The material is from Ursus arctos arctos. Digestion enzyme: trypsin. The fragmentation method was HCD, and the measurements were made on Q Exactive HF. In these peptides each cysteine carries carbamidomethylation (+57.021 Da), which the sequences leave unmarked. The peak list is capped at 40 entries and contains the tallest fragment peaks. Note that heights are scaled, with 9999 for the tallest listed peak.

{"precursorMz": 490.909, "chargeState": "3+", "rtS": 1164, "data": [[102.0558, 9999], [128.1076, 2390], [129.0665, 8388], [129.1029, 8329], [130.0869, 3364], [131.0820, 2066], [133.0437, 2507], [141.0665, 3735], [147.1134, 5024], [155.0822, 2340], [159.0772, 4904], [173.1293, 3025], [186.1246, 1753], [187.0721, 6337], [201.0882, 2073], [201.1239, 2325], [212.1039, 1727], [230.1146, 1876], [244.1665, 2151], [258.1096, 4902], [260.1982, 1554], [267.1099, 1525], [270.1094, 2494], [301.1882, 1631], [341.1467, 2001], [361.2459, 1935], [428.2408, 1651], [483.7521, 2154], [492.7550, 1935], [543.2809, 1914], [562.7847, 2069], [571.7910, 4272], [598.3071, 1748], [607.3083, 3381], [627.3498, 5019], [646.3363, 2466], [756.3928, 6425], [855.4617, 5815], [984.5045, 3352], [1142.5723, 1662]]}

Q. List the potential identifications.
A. AGEAGTEVEHETLK, probability 99%

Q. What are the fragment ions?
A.
102.0558 → Imm-E
129.0665 → b2
129.1029 → y1-H2O
756.3928 → y6
187.0721 → GE internal
855.4617 → y7
147.1134 → y1
627.3498 → y5
159.0772 → GT internal
258.1096 → b3
571.7910 → y10++
141.0665 → GT-H2O internal
607.3083 → y11++
130.0869 → y1-NH3
984.5045 → y8
483.7521 → y8-H2O++
201.0882 → EA internal
562.7847 → y10-H2O++
131.0820 → GT-CO internal
361.2459 → y3
492.7550 → y8++
543.2809 → y9++
230.1146 → a3
598.3071 → y11-H2O++
1142.5723 → y10
260.1982 → y2
267.1099 → EH internal